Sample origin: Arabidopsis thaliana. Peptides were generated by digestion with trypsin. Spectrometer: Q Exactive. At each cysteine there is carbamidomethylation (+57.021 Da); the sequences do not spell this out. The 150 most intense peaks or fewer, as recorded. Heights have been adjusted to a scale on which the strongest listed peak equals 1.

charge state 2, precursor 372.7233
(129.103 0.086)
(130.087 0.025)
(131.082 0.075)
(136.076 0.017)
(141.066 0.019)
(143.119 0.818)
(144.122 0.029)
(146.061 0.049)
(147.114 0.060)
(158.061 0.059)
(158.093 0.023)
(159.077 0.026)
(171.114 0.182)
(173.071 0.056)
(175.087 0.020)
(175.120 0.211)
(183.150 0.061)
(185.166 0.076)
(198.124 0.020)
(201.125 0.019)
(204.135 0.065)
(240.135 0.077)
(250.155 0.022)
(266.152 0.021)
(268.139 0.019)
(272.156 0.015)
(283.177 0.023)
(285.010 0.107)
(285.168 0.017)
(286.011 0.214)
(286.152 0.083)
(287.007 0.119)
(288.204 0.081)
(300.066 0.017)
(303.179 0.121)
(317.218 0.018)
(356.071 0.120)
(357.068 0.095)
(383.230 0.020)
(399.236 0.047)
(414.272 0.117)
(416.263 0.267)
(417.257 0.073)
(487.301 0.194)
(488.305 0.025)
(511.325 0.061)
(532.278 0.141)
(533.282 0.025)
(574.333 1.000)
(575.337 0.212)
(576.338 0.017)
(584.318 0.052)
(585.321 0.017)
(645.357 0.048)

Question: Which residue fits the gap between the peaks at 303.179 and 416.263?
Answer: Delta = 113.084; match: leucine or isoleucine (L/I) (residue mass 113.084).

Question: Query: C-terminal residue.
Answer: Arginine (R).

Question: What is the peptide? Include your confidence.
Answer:
- GLSALQR (0.98)

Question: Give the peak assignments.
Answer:
131.082 → int. SA-CO
141.066 → int. SA-H2O
143.119 → a2
144.122 → a2 M+1
158.093 → y1-NH3
159.077 → int. SA
171.114 → b2
175.120 → y1
201.125 → int. LS
240.135 → b3-H2O
285.168 → y2-H2O
286.152 → y2-NH3
303.179 → y2
399.236 → y3-NH3
416.263 → y3
487.301 → y4
488.305 → y4 M+1
574.333 → y5
575.337 → y5 M+1
576.338 → y5 M+2

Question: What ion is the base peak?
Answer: Ion y5 is the peak at m/z 574.333: the last 5 residues (SALQR), charge 1+.